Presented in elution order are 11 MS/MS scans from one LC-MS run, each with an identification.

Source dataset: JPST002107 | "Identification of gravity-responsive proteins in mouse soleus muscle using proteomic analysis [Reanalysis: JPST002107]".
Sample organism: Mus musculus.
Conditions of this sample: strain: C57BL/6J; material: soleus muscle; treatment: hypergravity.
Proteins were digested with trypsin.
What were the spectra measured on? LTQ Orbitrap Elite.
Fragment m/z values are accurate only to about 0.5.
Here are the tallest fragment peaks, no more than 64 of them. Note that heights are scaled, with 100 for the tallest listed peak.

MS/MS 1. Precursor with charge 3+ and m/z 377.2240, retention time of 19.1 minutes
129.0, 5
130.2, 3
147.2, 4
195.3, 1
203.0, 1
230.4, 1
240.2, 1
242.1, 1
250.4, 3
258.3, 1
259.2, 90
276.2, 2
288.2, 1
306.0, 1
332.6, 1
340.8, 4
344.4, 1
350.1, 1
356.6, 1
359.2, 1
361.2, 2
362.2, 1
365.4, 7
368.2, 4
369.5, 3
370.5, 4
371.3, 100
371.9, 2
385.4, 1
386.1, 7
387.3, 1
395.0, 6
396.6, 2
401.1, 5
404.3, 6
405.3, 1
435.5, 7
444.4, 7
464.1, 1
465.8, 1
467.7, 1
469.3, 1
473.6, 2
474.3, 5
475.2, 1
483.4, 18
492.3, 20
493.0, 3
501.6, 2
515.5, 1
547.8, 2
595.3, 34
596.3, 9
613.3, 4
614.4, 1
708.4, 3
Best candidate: EEKLLQLTR (0.90)
Precursor mass error: -0.1 ppm
Bond coverage: 2 of 8
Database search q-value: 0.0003
Species: Mus musculus
Order not shown by the fragments: E1-L5, Q6-L7, T8-R9
Annotated peaks:
y4^2 or b2 259.2
b5-18 595.3
b5-18+i 596.3
b5 613.3
y2 276.2
b5+i 614.4

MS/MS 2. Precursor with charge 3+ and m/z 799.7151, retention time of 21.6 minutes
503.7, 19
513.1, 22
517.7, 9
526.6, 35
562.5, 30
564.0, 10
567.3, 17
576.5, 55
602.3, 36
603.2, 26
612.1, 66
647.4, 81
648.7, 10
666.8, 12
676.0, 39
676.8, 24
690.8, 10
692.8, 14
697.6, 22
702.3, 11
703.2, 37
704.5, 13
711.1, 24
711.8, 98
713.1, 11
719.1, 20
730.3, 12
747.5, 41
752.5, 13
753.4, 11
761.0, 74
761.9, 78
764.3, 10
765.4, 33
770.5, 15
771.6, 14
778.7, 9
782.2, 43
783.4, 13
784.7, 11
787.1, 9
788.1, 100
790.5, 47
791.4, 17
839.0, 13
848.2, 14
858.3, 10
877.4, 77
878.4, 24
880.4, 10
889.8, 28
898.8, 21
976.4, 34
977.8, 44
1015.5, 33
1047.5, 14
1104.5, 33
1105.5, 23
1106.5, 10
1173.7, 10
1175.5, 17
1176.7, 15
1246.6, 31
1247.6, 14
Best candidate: ESYRGHQGHVAAGAVSSTPSNER (0.99)
Precursor mass error: +0.7 ppm
Bond coverage: 12 of 22
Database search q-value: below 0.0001
Species: Mus musculus
Order not shown by the fragments: E1-H6, G8-H9, P19-R23
Annotated peaks:
b14^2 711.8
b12^2 647.4
y8 877.4
b15^2 761.0
b11^2 612.1
b10^2 576.5
y7 790.5
b13^2 676.0
y6 703.2
y5 602.3
b9^2 526.6
y9 976.4
y11 1104.5
y13 1246.6
y8+i 878.4
y11+i 1105.5
y12 1175.5
y7+i 791.4
y16^2 770.5
y10 1047.5
b17^2 848.2
y13+i 1247.6
b17-18^2 839.0
b13-18^2 666.8
b6 730.3
a6 or b14-18^2 702.3
b7 858.3

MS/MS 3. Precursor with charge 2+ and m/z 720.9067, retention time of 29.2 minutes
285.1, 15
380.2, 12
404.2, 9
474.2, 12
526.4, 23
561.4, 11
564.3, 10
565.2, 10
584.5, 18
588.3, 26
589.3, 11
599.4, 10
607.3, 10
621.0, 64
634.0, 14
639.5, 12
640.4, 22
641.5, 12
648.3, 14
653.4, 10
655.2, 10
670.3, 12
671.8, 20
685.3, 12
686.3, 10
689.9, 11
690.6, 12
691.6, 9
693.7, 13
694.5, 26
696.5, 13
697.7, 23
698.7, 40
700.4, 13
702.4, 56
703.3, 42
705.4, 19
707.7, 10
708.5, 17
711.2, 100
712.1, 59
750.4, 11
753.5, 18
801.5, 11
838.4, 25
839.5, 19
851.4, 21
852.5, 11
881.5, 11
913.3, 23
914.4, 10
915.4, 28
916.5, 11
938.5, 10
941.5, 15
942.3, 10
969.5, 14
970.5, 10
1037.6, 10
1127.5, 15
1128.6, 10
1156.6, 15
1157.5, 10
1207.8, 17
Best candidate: TVTEEKIHVAVSK (0.99)
Precursor mass error: +0.3 ppm
Bond coverage: 7 of 12
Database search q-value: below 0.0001
Species: Mus musculus
Order not shown by the fragments: T1-V2, T3-E5, A10-V11, S12-K13
Annotated peaks:
y11^2 621.0
y6 640.4
y7 753.5
b11 1207.8
b6-18 or y12^2 670.3
y6+i 641.5
b7 801.5
y8 881.5
b8 938.5
b9 1037.6
y4 404.2

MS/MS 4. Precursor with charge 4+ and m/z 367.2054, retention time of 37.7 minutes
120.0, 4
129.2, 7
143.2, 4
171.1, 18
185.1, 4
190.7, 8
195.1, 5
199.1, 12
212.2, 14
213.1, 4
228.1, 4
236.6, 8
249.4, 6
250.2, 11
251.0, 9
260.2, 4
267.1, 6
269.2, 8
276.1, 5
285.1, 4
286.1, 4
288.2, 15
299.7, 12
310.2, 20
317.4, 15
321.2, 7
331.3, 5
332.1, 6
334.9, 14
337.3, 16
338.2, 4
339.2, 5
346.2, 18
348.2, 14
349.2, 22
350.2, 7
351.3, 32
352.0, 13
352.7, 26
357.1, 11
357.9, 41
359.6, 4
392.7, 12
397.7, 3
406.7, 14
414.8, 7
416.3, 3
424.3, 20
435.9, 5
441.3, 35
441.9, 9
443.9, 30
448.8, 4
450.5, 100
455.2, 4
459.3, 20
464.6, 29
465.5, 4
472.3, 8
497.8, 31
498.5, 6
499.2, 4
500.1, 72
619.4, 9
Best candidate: RAPM[Oxidation]FIFKPQSK (0.85); another sequence or form (0.15)
Precursor mass error: +0.9 ppm
Bond coverage: 4 of 11
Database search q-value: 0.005
Species: Mus musculus
Order not shown by the fragments: R1-A2, P3-M4, I6-K8, P9-K12
Annotated peaks:
b6-18^2 357.9
y8^2 497.8
y4 459.3
b5^2 310.2
y7^2 424.3
b5 619.4
b4^2 236.6
b4 472.3
b2 228.1
b4-17 455.2
F immonium 120.0

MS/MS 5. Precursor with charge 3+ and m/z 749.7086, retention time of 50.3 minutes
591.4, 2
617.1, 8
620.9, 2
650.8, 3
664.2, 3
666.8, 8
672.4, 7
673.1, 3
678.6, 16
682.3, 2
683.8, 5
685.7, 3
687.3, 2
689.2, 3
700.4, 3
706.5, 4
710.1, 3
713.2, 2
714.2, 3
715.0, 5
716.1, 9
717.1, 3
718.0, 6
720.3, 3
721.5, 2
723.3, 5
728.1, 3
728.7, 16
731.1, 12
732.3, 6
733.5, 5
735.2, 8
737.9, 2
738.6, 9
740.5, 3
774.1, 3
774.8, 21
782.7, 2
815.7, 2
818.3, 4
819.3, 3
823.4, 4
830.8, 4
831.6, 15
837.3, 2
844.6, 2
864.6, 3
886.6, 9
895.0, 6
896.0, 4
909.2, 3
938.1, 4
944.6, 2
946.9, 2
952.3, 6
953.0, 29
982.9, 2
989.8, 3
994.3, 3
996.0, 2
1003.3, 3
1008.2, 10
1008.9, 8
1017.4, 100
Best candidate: IIDSMEWLDDSIIEEITPK (0.90)
Precursor mass error: +0.5 ppm
Bond coverage: 1 of 18
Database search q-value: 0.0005
Species: Mus musculus
Order not shown by the fragments: I1-I13, E14-K19
Annotated peaks:
y6 716.1
b15-18^2 886.6
y6+i 717.1

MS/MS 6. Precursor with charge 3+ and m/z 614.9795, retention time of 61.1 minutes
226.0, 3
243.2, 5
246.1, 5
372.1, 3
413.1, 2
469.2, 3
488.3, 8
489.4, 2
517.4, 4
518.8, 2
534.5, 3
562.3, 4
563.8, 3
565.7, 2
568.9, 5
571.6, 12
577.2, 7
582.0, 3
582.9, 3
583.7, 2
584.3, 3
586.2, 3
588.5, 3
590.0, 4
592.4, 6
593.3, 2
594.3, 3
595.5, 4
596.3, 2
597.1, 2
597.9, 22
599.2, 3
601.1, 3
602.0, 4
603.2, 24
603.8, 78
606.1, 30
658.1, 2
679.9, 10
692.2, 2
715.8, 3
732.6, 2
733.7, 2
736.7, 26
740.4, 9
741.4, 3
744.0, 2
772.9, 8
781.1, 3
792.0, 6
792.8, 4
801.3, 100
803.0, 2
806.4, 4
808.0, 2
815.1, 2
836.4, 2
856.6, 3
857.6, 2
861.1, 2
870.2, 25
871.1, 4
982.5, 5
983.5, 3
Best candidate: NQENFSSVLYKESLGK (0.90)
Precursor mass error: +0.4 ppm
Bond coverage: 3 of 15
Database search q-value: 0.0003
Species: Mus musculus
Order not shown by the fragments: N1-Q2, N4-F5, S6-K16
Annotated peaks:
y14^2 801.3
y11^2 606.1
y13^2 736.7
b2 243.2
y7-18 806.4
b3 372.1

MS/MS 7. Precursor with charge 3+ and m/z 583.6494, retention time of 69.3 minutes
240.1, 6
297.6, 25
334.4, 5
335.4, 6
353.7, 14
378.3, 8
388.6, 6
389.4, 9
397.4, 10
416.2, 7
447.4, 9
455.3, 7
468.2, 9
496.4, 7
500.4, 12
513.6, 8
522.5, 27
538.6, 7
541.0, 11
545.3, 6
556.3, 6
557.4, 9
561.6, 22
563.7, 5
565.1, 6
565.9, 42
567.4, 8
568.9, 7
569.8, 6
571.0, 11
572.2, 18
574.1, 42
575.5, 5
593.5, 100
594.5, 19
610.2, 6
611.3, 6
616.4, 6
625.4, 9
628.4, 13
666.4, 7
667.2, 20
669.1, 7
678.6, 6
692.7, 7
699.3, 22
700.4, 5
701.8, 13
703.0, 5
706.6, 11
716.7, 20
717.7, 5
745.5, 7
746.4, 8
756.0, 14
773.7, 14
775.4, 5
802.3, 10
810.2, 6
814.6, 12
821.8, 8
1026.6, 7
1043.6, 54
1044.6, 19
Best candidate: [Gln->pyro-Glu]-QKLFQADNDLPVHLK (0.99)
Precursor mass error: +0.4 ppm
Bond coverage: 11 of 14
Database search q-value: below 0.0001
Species: Mus musculus
Order not shown by the fragments: Q1-K2, A6-D7, N8-D9
Annotated peaks:
y5 593.5
b9 1043.6
b9^2 522.5
y5^2 297.6
y12^2 699.3
y10^2 561.6
y5+i 594.5
b9+i 1044.6
b5 628.4
b7 814.6
b4 500.4
y6 706.6
y3 397.4
b14^2 802.3
y11^2 625.4
y8^2 468.2
b9-18^2 513.6
b13^2 745.5
b9-17 1026.6
y4 496.4
b2 240.1
b3-18 335.4
y5-18 575.5

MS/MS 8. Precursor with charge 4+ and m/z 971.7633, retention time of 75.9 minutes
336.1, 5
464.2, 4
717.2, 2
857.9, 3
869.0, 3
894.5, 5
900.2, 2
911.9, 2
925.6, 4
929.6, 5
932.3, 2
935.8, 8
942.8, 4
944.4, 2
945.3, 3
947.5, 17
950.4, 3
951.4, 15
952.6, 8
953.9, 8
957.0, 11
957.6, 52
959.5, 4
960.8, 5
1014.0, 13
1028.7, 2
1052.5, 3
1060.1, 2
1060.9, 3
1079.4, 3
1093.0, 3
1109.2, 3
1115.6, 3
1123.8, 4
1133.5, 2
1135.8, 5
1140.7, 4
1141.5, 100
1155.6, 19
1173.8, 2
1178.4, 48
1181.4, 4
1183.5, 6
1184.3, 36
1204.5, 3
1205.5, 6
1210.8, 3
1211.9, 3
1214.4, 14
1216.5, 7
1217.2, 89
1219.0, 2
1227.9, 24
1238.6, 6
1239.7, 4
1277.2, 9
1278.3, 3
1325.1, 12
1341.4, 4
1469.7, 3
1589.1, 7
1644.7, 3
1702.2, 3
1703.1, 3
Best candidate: VHVQPAVDTSGIKVSGPGVEPHGVLREVTTEFTVDAR (0.90)
Precursor mass error: +0.3 ppm
Bond coverage: 6 of 36
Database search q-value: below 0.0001
Species: Mus musculus
Order not shown by the fragments: V1-V3, P5-D8, S10-I12, K13-E31, F32-R37
Annotated peaks:
b9 947.5
y29^3 1014.0
b31^2 1589.1
b3 336.1
b4 464.2
b12 1204.5

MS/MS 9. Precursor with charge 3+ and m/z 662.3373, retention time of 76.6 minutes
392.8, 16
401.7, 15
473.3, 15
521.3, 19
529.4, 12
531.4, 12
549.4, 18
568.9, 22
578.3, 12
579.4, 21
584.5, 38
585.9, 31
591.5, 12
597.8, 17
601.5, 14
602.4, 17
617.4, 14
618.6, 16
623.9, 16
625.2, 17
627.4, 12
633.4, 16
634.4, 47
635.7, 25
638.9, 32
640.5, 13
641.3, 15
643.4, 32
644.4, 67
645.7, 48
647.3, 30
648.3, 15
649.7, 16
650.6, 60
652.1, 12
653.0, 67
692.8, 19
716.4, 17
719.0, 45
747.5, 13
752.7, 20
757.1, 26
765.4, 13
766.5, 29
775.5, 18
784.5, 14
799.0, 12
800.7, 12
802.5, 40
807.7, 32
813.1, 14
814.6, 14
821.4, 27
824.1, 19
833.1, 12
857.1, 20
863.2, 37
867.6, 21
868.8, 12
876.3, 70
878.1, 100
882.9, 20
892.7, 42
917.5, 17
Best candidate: AYSNIKDYIDEAEKVAR (0.90)
Precursor mass error: -0.1 ppm
Bond coverage: 8 of 16
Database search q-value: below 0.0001
Species: Mus musculus
Order not shown by the fragments: S3-N4, K6-I9, E11-A12, K14-R17
Annotated peaks:
y15^2 876.3
y12^2 719.0
y7 802.5
y15^3 584.5
y16^3 638.9
b13^2 757.1
b5 549.4
y13^2 775.5
y5 602.4
y8 917.5
y4 473.3

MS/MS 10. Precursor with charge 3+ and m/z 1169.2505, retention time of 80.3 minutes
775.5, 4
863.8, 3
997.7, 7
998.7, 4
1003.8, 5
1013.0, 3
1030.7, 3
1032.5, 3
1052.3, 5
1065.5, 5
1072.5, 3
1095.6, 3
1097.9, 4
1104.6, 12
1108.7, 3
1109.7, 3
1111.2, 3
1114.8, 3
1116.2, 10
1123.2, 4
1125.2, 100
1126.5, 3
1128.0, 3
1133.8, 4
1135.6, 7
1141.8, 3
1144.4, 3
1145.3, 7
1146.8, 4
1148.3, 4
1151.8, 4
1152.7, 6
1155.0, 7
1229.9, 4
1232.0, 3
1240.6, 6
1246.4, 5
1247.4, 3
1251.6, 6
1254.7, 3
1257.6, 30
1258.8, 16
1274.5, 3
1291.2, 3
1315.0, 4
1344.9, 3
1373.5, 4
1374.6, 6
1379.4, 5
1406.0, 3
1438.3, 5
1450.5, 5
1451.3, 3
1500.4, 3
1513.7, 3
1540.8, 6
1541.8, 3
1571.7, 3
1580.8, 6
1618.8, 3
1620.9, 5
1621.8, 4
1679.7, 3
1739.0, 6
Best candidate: VFLKGDELQNIPGEQVTEEQFTDEQGNIVTK (0.90)
Precursor mass error: +1.0 ppm
Bond coverage: 7 of 30
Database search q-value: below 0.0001
Species: Mus musculus
Order not shown by the fragments: V1-Q9, N10-I11, P12-E14, Q15-V16, T17-Q20, T22-Q25, G26-K31
Annotated peaks:
y20^2 1125.2
b11 1257.6
y10 1104.6
y20-18^2 1116.2
y11 1251.6
b14 1540.8
y15 1739.0
b25^2 1438.3
b14+i 1541.8
b20^2 1128.0
b9 1030.7

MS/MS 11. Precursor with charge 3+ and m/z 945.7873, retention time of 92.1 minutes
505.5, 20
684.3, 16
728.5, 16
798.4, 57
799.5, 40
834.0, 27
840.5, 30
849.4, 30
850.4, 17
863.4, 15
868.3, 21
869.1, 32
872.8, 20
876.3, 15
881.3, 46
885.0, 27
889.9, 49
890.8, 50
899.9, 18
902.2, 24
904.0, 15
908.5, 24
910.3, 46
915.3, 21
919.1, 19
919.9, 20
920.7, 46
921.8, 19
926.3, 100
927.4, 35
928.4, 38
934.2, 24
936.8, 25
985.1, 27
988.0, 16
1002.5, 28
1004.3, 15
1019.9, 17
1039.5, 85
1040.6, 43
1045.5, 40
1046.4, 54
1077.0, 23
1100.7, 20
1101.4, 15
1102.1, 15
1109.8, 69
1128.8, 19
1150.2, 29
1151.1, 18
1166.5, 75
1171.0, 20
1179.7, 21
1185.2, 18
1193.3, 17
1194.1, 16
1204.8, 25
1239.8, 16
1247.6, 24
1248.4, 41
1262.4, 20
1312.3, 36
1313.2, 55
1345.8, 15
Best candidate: SINYC[Carbamidomethyl]ETPKFQLDTVLQNFSSDTK (0.90)
Precursor mass error: -1.1 ppm
Bond coverage: 8 of 23
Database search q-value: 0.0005
Species: Mus musculus
Order not shown by the fragments: S1-Y4, C5-T7, P8-T14, S20-K24
Annotated peaks:
y8 926.3
y9 1039.5
y7 or y14^2 798.4
y9+i 1040.6
y8+i 927.4
b14^2 849.4
b19^2 1150.2
b18^2 1077.0
b7 868.3
y20^2 1179.7
b17^2 1019.9
y6 684.3